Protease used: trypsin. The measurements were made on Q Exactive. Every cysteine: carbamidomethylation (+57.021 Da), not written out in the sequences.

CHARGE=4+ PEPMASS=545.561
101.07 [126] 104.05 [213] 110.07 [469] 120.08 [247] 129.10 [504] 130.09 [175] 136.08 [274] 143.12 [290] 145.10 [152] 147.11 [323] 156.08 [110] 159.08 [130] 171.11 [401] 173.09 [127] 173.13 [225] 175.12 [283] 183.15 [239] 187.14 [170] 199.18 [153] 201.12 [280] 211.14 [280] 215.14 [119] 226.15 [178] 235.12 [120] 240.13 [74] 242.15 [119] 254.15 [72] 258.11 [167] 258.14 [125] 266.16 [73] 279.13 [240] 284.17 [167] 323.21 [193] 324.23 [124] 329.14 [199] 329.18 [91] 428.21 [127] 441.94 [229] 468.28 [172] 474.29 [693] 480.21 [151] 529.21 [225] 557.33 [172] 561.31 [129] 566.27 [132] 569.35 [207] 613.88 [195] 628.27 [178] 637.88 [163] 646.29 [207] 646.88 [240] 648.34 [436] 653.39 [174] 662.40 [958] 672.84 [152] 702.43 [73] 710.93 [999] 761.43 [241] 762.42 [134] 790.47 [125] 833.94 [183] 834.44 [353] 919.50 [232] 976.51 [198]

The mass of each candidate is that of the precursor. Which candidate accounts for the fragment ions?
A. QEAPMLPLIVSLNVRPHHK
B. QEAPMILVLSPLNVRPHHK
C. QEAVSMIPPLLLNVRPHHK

Pick C, QEAVSMIPPLLLNVRPHHK.

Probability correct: 99%
Peak identities: y12²⁺ 710.93, y11²⁺ 662.40, y12³⁺ 474.29, y1-H2O 129.10, Imm-H 110.07, y1 147.11, y11³⁺ 441.94, Imm-M 104.05, b6 646.29, b3 329.14, y10²⁺ 613.88, b6-H2O 628.27, y1-NH3 130.09, y9²⁺ 557.33, b2 258.11, y2 284.17, b4 428.21, a1 101.07, int(AVS) 258.14, int(PLL) 324.23, y5-NH3²⁺ 329.18, int(AVS-H2O) 240.13, y2-H2O 266.16, y12-NH3²⁺ 702.43